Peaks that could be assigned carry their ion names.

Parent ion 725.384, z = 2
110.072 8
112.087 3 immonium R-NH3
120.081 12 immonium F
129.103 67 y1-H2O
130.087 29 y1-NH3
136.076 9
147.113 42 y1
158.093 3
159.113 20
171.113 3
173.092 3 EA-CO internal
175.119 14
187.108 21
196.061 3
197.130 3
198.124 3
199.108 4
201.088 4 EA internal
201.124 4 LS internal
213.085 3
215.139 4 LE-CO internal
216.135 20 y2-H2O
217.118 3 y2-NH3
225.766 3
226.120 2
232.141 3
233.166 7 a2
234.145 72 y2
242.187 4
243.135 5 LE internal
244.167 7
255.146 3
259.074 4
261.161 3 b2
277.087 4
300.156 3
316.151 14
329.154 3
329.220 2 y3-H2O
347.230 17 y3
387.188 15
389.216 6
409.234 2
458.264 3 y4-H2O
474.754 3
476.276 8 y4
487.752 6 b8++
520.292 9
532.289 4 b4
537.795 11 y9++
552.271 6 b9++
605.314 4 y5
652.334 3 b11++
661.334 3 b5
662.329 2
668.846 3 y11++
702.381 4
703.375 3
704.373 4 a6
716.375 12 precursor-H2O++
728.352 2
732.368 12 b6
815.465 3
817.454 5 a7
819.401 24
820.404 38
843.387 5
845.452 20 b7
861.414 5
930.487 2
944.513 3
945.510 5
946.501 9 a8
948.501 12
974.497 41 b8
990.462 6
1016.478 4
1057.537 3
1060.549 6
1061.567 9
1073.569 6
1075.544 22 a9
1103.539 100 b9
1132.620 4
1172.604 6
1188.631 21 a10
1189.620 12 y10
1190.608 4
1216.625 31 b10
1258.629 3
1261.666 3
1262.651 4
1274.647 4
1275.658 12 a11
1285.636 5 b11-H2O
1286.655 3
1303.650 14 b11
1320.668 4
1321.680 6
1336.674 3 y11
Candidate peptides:
#1 IFDREALEELSK 0.99
Modified residues: none; Molecular formula: C64H104N16O22; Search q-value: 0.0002; Neutral mass: 1448.753 Da

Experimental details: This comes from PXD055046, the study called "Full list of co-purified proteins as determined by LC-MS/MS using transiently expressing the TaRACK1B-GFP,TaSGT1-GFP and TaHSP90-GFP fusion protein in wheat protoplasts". Sample species: Triticum aestivum. Enzyme: trypsin. The data were collected using HCD fragmentation.